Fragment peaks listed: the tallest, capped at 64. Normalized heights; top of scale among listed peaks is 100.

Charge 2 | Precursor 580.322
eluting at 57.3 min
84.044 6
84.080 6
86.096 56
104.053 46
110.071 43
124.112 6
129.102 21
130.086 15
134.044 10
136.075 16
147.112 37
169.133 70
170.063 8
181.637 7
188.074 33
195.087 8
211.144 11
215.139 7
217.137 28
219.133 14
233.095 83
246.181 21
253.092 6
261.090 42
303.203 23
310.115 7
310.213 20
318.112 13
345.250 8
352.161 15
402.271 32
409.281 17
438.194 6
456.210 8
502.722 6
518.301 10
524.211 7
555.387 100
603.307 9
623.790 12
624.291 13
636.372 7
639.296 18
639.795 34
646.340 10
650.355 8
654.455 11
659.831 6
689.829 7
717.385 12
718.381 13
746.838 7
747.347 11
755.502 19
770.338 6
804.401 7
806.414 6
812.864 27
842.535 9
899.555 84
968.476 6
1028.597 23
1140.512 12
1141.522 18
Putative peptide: MEGSTVPLVVK [99%]
Mods: none
Calculated monoisotopic mass: 1158.6318 Da
Share of listed intensity explained: 51%
Backbone bonds with an ion: 9 of 10
Precursor neutral mass: 1158.629 Da
Order taken from the database: P7-L8
Peak labels: 84.044 is Imm-E-H2O | 84.080 is Imm-K-NH3 | 86.096 is Imm-L/I | 104.053 is Imm-M | 129.102 is y1-H2O | 130.086 is y1-NH3 | 147.112 is y1 | 211.144 is internal-PL | 233.095 is a2 | 246.181 is y2 | 261.090 is b2 | 310.213 is internal-VPL | 318.112 is b3 | 345.250 is y3 | 409.281 is internal-VPLV | 555.387 is y5 | 654.455 is y6 | 755.502 is y7 | 842.535 is y8 | 899.555 is y9 | 1028.597 is y10

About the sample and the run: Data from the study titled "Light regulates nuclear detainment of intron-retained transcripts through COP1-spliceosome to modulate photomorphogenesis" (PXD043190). The sample material stems from Arabidopsis thaliana. The sample: genotype: DCS2 overexpression (YFP tag); treatment: immunoprecipitation bait DCS2 (YFP tag). Cleavage enzyme: trypsin. The fragmentation method was HCD, and the measurements were made on Orbitrap Fusion.